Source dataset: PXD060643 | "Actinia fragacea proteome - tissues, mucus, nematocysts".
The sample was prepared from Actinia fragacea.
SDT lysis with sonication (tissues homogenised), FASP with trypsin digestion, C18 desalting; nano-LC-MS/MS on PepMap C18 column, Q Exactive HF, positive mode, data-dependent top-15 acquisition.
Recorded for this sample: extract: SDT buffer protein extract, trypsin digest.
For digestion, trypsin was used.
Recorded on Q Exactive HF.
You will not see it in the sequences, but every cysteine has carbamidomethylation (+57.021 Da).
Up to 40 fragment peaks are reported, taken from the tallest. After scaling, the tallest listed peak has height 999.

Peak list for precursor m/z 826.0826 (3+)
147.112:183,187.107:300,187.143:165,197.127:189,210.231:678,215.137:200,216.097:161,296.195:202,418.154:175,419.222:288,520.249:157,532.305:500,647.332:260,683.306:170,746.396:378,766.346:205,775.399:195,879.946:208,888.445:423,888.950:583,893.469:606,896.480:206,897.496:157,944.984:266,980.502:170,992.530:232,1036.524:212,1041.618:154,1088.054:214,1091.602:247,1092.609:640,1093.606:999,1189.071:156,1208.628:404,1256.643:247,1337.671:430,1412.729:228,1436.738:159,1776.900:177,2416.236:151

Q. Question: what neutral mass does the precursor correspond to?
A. 2475.226 Da. Working: subtract the proton mass 1.00728 from the m/z, then multiply by 3.

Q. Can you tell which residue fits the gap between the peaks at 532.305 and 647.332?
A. The gap equals 115.027 and corresponds to aspartate (D), which has a residue mass of 115.027.

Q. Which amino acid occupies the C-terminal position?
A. Lysine (K).

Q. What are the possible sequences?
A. VSDSQALPEHGVYTVFVDLGNTK
Conf.: high

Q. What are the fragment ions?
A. y1 at 147.112, y4 at 419.222, y5 at 532.305, y6 at 647.332, y7 at 746.396, y8 at 893.469, y9 at 992.530, y11 at 1256.643, y13 at 1412.729, y14²⁺ at 775.399, y16²⁺ at 888.445, y17²⁺ at 944.984, y18²⁺ at 980.502, y20²⁺ at 1088.054, y22²⁺ at 1189.071, b2 at 187.107, y16-NH3²⁺ at 879.946, SQ internal at 216.097, SDSQ internal at 418.154, PEHGV internal at 520.249, PEHGVY internal at 683.306, y16²⁺ M+1 at 888.950

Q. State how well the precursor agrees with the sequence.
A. The theoretical value, m/z 826.0833, yields a relative error of -0.9 ppm.

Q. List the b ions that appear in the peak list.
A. b2.

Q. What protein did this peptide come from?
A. Methylmalonyl-CoA epimerase, mitochondrial (LOC116306131, A0A6P8J344, Actinia tenebrosa), residues 82 to 104.